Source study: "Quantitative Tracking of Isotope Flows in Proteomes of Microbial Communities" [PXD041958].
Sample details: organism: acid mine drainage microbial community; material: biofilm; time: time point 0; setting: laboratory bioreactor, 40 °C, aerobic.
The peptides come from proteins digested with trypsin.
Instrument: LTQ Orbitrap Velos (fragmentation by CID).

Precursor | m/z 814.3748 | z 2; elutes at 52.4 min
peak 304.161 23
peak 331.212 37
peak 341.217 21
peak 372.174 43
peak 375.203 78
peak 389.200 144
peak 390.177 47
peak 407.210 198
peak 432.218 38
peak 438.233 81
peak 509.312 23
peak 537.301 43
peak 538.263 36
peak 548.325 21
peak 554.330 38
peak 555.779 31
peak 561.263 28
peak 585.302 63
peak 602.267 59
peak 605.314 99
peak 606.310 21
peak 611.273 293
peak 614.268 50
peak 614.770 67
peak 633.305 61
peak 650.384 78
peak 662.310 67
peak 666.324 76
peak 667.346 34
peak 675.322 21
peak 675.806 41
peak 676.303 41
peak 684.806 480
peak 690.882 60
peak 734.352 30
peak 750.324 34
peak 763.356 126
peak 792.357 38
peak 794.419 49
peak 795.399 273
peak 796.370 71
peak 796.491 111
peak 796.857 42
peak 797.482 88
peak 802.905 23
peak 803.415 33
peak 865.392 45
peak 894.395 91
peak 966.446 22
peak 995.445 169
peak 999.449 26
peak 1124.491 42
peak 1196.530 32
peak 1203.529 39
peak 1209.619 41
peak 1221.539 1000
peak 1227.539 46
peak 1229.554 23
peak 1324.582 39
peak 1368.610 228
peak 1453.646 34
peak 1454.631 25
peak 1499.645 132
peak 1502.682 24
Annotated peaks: y10 (1221.539) | y11++ (684.806) | y10++ (611.273) | y11 (1368.610) | b3 (407.210) | y8 (995.445) | b3-H2O (389.200) | y12 (1499.645) | y6 (763.356) | a5 (605.314) | y7 (894.395) | y5 (662.310) | b5 (633.305) | y10-H2O++ (602.267) | b7 (865.392) | y9 (1124.491) | y11-H2O++ M+1 (676.303) | y11-H2O++ (675.806) | y10-H2O (1203.529) | b11 (1324.582) | y3 (432.218) | y12++ (750.324) | b10 (1196.530) | b6 (734.352) | y4 (561.263) | y2 (304.161) | b8 (966.446)
Ranked matches:
- KMFPETMTTQ[Deamidated]QER, probability 0.98
Chemical formula: C68H110N18O24S2 | Error: -1.9 ppm | Backbone bonds with an ion: 11 of 12 | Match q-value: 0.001